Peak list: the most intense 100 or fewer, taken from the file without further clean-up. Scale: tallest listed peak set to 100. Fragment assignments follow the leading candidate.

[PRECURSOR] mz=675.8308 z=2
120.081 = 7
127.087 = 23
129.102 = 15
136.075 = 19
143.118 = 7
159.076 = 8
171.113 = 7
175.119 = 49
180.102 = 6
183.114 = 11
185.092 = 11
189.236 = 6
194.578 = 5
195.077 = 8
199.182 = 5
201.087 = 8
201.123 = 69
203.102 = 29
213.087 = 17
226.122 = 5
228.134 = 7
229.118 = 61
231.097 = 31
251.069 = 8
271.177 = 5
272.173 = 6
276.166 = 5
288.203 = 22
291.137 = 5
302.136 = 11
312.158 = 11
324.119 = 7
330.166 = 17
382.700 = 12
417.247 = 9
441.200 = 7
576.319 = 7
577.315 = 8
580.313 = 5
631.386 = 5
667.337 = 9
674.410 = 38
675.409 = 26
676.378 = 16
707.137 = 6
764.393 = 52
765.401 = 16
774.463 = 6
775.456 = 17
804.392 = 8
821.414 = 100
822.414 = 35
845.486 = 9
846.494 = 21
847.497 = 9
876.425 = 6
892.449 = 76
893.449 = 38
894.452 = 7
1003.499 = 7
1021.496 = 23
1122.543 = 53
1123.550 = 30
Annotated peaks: [(175.119, "y1"), (288.203, "y2"), (417.247, "y3"), (580.313, "y4"), (667.337, "y5"), (764.393, "y6"), (382.700, "y6 2+"), (821.414, "y7"), (892.449, "y8"), (1021.496, "y9"), (1122.543, "y10"), (229.118, "b2"), (330.166, "b3"), (271.177, "y2-NH3"), (804.392, "y7-NH3"), (312.158, "b3-H2O"), (441.200, "b4-H2O"), (201.123, "a2"), (185.092, "internal-PS"), (201.087, "internal-EA"), (203.102, "internal-ET-CO"), (213.087, "internal-ET-H2O"), (231.097, "internal-ET"), (302.136, "internal-TEA"), (136.075, "imm(Y)"), (765.401, "y6 iso1"), (822.414, "y7 iso1"), (893.449, "y8 iso1"), (894.452, "y8 iso2"), (1123.550, "y10 iso1")]
Candidate sequences: {"VETEAGPSYELR": "confident"}
Chemical formula: C58H91N15O22
Share of listed intensity explained: 72%
Taxon: Salpingoeca rosetta
Neutral mass: 1349.647 Da
Order taken from the database: V1-E2

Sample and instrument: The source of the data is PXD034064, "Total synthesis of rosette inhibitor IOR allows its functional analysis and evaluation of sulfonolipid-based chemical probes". Protein digestion was performed with trypsin.